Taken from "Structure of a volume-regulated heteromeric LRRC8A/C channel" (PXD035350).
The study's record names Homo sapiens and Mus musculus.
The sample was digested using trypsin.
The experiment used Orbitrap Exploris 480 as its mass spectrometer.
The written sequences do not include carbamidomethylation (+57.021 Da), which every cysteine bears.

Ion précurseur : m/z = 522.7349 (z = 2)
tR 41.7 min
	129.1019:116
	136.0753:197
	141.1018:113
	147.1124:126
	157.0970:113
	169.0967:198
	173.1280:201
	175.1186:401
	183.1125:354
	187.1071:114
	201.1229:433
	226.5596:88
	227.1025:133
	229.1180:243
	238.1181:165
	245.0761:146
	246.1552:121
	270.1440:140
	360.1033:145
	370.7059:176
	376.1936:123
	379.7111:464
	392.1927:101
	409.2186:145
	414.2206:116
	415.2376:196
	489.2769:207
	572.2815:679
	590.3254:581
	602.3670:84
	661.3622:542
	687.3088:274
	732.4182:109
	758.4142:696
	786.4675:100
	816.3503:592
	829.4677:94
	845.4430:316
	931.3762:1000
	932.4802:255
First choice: IDEDYYAR [very high]
Molecular formula: C46H65N11O17
Calculated monoisotopic mass: 1043.4560 Da
Mass error: -0.7 ppm
Observed mass: 1043.455 Da
Peptide ends: one end was not made by the enzyme
Labelled peaks: y7 (931.3762), y4 (572.2815), y6 (816.3503), a2 (201.1229), y1 (175.1186), y5 (687.3088), b2 (229.1180), immonium Y (136.0753), internal DE (245.0761), y3 (409.2186), internal DED (360.1033), y2 (246.1552), y3-NH3 (392.1927)